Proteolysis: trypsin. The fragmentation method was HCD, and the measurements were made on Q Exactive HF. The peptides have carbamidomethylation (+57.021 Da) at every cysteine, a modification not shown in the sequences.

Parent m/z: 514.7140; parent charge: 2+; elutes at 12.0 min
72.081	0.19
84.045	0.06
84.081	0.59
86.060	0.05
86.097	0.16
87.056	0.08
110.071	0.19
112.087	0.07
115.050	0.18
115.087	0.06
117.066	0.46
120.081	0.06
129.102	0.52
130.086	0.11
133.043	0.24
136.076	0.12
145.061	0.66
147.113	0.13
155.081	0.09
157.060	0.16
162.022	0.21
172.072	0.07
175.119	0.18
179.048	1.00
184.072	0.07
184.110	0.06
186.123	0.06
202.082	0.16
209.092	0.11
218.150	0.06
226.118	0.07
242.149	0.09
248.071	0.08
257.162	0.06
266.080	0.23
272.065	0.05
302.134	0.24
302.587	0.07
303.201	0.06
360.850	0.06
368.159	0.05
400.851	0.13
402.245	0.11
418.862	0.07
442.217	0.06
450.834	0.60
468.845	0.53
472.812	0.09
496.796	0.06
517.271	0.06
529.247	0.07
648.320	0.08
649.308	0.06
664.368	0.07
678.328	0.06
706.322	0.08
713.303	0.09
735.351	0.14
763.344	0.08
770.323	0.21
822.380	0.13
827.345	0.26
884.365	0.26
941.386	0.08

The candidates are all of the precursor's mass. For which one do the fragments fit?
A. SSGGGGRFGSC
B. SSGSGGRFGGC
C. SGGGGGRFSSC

C

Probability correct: 0.99
Explained peaks:
immonium R-NH3	112.087
a2	117.066
immonium F	120.081
immonium C(cam)	133.043
b2	145.061
internal GGG	172.072
y1	179.048
b3-H2O	184.072
b3	202.082
y2-H2O	248.071
y2	266.080
b7	529.247
y6	713.303
a9	735.351
b9	763.344
y7	770.323
y8	827.345
y9	884.365
y10	941.386